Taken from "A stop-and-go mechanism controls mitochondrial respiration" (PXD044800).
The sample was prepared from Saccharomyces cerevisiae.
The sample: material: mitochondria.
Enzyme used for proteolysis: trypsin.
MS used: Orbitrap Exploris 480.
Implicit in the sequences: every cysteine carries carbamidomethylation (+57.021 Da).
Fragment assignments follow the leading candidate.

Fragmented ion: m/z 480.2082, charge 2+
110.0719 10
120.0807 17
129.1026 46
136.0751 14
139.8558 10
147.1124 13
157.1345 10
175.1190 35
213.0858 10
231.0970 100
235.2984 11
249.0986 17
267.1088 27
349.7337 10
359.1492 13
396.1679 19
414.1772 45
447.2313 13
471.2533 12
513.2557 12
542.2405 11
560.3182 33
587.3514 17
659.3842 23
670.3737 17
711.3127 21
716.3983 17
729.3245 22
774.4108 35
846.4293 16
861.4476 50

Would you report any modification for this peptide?
The answer is no.

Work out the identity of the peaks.
y2 at 231.0970, b2 at 267.1088, b3 at 414.1772, b6 at 729.3245, y2-H2O at 213.0858, b2-H2O at 249.0986, b3-H2O at 396.1679, b6-H2O at 711.3127, imm. H at 110.0719, imm. F at 120.0807

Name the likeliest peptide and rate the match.
EHFVESPD
ID confidence: secure, 98%

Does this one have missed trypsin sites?
Count: 0.

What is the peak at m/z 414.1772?
For m/z 414.1772, the assignment is b3: the first 3 residues (EHF), charge 1+.